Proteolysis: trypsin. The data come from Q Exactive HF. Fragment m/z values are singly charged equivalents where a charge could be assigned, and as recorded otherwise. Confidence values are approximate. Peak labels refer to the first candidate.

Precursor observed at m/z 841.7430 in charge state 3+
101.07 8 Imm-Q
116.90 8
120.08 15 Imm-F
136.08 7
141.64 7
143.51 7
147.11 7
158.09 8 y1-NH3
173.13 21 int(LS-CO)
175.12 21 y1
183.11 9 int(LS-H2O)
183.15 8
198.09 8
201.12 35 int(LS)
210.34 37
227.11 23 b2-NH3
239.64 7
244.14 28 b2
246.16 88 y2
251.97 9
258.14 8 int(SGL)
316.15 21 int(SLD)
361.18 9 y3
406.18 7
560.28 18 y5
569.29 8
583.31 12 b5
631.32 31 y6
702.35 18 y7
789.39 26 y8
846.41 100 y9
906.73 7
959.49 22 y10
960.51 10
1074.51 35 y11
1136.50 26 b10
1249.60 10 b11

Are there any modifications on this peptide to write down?
Yes. On the peptide: oxidation on M8.

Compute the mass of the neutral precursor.
Taking the proton mass 1.00728 off the m/z and then multiplying by 3 gives 2522.207 Da.

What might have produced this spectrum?
SRPLEFDM(+15.99)SGLSLDLGSAAQADAR - 0.99

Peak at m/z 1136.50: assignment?
mz=1136.50; ion=b10; description=the first 10 residues (SRPLEFDMSG), charge 1+